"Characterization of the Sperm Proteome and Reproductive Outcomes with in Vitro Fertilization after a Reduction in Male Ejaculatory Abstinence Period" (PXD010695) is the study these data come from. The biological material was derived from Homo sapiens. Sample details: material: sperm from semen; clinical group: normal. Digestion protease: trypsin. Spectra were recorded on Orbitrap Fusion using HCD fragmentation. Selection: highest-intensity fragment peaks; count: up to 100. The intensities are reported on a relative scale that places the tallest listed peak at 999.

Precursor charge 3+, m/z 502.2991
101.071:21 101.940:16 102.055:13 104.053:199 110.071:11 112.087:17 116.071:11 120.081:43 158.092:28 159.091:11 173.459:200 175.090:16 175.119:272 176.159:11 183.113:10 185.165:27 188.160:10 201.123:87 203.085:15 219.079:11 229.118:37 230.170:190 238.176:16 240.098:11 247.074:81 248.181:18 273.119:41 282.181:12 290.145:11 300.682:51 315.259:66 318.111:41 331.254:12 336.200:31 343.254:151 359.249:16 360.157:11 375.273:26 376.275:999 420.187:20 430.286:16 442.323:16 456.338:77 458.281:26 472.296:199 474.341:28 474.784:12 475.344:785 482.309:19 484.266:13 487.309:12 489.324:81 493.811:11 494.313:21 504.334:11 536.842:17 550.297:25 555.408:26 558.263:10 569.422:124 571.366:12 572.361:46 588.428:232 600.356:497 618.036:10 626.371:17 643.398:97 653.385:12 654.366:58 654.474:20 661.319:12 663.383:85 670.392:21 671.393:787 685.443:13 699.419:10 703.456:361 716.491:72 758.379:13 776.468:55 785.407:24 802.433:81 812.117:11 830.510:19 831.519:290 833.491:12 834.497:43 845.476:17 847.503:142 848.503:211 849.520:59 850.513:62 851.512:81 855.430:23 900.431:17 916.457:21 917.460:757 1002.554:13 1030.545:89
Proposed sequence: [TMT6plex]-IEQAMDLVK[TMT6plex] - almost certain, 99%
Precursor mass error: +1.2 ppm
Explained intensity: 69%
Backbone bonds with an ion: 8 of 8
Residues whose order the peaks leave open: none
Fragment assignments: 376.275 -> y(1), 475.344 -> y(2), 238.176 -> y(2)++, 588.428 -> y(3), 703.456 -> y(4), 834.497 -> y(5), 343.254 -> b(1), 472.296 -> b(2), 600.356 -> b(3), 671.393 -> b(4), 802.433 -> b(5), 917.460 -> b(6), 1030.545 -> b(7), 359.249 -> y(1)-NH3, 685.443 -> y(4)-H2O, 653.385 -> b(4)-H2O, 654.366 -> b(4)-NH3, 785.407 -> b(5)-NH3, 900.431 -> b(6)-NH3, 315.259 -> a(1), 572.361 -> a(3), 643.398 -> a(4), 1002.554 -> a(7), 175.090 -> internal-AM-CO, 201.123 -> internal-DL-CO, 203.085 -> internal-AM, 219.079 -> internal-MD-CO, 229.118 -> internal-DL, 247.074 -> internal-MD, 318.111 -> internal-AMD, 360.157 -> internal-MDL, 101.071 -> imm(Q), 102.055 -> imm(E), 104.053 -> imm(M), 230.170 -> intact tag